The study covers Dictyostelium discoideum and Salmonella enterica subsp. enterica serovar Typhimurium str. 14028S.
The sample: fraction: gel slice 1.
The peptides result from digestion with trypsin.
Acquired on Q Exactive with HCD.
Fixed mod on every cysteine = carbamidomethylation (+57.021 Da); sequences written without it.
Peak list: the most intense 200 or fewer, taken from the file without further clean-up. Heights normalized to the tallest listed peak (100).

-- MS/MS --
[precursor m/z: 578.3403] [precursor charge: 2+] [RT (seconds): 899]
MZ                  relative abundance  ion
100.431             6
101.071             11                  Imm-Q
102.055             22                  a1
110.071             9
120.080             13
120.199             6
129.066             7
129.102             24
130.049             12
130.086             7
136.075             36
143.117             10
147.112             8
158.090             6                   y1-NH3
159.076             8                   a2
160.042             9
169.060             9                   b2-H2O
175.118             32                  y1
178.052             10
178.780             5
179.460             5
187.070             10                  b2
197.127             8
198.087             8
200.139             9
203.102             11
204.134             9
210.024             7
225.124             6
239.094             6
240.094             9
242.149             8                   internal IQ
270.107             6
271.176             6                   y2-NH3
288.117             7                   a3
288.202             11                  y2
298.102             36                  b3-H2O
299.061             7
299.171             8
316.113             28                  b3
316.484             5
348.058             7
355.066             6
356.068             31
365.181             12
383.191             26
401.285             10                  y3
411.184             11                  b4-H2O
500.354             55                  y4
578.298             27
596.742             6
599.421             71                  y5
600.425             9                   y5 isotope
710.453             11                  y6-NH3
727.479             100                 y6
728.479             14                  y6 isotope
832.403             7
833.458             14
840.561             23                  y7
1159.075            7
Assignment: EGEIQVVILR
ID confidence: 99%
Modifications: none; Calculated monoisotopic mass: 1154.6659 Da; Error: +0.1 ppm; Explained intensity: 55%; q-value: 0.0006; Neutral mass: 1154.666 Da